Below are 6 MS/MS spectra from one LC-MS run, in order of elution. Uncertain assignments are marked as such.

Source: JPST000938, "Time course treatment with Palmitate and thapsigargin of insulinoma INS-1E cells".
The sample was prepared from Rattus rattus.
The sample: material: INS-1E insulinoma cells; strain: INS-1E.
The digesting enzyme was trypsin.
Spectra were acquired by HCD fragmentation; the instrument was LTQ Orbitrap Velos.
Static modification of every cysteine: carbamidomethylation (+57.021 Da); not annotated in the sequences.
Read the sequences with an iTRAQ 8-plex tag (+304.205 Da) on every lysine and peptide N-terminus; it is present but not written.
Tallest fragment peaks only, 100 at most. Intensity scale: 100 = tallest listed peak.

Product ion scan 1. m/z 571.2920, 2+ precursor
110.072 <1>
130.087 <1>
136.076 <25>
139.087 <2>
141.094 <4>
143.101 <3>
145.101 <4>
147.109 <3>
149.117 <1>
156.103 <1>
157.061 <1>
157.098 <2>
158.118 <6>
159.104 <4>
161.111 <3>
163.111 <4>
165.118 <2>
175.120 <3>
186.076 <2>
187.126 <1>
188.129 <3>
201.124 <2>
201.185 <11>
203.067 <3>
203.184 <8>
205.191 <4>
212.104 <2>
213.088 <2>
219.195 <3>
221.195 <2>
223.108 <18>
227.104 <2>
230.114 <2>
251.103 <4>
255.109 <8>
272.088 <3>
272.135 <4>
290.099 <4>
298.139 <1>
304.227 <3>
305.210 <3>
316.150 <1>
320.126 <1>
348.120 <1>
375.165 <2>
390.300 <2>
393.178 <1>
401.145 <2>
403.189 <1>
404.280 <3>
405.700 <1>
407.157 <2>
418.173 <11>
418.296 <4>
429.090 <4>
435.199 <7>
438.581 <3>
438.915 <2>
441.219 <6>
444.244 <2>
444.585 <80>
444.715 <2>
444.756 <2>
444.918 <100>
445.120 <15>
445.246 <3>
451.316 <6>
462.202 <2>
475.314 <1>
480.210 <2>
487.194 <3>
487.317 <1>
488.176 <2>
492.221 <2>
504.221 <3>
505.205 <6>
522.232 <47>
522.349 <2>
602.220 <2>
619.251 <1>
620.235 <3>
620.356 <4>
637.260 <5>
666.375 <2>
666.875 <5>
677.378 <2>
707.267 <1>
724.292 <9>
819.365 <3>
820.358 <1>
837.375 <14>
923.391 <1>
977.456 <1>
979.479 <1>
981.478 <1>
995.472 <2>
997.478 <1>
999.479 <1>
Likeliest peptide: LSDMSER, 80%
Ions assigned: [(522.232, "y(4)"), (724.292, "y(6)"), (505.205, "y(4)-NH3"), (637.260, "y(5)"), (418.296, "b(1)"), (620.356, "b(3)"), (175.120, "y(1)"), (305.210, "intact tag"), (504.221, "y(4)-H2O"), (620.235, "y(5)-NH3"), (390.300, "a(1)"), (707.267, "y(6)-NH3"), (487.317, "b(2)-H2O"), (619.251, "y(5)-H2O")]

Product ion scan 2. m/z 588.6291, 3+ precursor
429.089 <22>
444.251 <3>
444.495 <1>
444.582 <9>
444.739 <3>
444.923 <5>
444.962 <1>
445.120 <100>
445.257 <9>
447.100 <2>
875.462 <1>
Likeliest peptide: unassigned

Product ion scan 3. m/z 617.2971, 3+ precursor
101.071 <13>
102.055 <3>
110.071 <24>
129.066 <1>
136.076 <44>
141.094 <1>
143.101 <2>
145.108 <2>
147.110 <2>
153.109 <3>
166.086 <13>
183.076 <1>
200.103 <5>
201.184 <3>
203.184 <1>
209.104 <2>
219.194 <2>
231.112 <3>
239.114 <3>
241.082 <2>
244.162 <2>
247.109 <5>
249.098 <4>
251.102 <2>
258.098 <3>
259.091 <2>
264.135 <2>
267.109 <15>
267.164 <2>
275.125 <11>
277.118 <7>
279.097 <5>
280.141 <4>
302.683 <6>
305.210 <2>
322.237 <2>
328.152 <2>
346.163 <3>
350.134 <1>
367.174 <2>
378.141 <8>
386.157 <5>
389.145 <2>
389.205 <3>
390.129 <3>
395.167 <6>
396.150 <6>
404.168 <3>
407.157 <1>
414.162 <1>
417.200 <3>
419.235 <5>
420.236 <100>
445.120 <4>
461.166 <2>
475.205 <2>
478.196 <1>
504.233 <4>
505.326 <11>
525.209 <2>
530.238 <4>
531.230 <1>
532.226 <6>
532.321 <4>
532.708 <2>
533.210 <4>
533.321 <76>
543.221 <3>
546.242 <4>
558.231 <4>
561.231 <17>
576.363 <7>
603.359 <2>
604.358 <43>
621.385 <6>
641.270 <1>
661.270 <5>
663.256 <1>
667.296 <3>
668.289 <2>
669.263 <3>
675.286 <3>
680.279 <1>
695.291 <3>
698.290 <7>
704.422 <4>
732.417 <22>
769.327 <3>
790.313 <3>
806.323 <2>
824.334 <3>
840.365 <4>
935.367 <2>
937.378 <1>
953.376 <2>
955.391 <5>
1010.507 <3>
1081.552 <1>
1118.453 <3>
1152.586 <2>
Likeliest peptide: not identified

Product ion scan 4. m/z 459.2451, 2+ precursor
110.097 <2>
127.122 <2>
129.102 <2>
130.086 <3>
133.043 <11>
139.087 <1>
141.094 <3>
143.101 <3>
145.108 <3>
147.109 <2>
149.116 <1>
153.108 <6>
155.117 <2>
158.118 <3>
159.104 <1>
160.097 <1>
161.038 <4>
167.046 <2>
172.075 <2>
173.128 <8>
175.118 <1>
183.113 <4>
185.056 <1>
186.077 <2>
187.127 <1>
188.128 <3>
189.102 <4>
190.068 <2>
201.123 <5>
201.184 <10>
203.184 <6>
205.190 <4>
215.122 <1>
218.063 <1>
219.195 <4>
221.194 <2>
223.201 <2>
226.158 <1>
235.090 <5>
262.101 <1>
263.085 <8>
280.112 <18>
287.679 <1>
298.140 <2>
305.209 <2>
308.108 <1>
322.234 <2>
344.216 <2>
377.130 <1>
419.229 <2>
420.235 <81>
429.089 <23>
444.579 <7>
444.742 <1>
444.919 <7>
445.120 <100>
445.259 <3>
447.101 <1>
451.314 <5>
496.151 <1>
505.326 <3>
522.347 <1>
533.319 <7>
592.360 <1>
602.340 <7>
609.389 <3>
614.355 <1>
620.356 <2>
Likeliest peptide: unidentified

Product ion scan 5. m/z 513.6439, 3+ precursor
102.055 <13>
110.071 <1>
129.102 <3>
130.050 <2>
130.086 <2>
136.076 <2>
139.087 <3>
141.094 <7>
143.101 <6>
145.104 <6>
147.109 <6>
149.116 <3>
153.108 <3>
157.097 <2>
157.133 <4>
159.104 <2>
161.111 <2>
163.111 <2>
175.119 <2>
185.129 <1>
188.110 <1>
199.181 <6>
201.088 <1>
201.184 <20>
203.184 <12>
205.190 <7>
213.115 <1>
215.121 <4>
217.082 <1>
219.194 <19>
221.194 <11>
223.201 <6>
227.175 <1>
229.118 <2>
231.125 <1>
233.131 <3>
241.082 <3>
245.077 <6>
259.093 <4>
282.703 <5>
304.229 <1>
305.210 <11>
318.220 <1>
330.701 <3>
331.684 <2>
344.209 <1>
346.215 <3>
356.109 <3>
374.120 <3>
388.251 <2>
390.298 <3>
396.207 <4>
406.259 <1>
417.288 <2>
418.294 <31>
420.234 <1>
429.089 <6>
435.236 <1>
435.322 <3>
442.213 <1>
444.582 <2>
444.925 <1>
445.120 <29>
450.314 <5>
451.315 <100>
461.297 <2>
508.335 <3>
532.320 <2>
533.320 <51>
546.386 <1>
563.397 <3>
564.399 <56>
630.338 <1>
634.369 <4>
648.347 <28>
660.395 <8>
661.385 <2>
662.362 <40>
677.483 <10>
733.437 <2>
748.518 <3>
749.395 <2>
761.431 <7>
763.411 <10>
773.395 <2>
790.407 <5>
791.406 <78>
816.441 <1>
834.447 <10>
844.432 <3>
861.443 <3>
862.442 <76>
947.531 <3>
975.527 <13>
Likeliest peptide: LDEEALLK, 95%
Theoretical neutral mass: 1537.9177 Da
Ions assigned: [(451.315, "y(1)"), (791.406, "b(4)"), (862.442, "b(5)"), (564.399, "y(2)"), (533.320, "b(2)"), (662.362, "b(3)"), (418.294, "b(1)"), (975.527, "b(6)"), (102.055, "imm(E)"), (305.210, "intact tag"), (834.447, "a(5)"), (677.483, "y(3)"), (763.411, "a(4)"), (199.181, "int(LL-CO)"), (245.077, "int(DE)"), (282.703, "y(2) 2+"), (259.093, "int(EE)"), (634.369, "a(3)"), (157.133, "int(AL-CO)"), (947.531, "a(6)"), (390.298, "a(1)"), (241.082, "int(EE-H2O)"), (748.518, "y(4)"), (374.120, "int(DEE)"), (844.432, "b(5)-H2O"), (356.109, "int(DEE-H2O)"), (773.395, "b(4)-H2O"), (217.082, "int(DE-CO)"), (227.175, "int(LL)"), (185.129, "int(AL)"), (201.088, "int(EA)"), (546.386, "y(2)-H2O")]

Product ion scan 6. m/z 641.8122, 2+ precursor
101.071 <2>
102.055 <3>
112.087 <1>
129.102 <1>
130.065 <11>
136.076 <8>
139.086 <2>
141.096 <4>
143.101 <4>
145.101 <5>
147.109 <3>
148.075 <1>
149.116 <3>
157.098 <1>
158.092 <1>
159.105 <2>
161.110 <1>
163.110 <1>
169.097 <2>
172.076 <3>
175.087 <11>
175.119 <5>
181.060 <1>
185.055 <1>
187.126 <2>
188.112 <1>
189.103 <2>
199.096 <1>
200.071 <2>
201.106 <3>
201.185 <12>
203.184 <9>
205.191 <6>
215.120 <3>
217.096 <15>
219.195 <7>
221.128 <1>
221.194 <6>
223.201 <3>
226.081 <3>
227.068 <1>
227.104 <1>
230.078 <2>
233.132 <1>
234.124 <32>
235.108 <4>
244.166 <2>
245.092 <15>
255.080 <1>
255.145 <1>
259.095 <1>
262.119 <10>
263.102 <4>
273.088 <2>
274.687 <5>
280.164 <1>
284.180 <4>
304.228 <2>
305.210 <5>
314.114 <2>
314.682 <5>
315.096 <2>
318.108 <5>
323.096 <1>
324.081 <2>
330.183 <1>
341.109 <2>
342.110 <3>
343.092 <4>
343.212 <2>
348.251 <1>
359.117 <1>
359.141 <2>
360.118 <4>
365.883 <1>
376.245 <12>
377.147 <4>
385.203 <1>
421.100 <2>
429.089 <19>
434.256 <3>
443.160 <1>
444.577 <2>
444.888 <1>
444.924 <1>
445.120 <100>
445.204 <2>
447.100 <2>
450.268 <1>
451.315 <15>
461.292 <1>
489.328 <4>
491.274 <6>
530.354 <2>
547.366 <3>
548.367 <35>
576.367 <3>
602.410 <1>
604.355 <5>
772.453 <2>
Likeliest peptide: unknown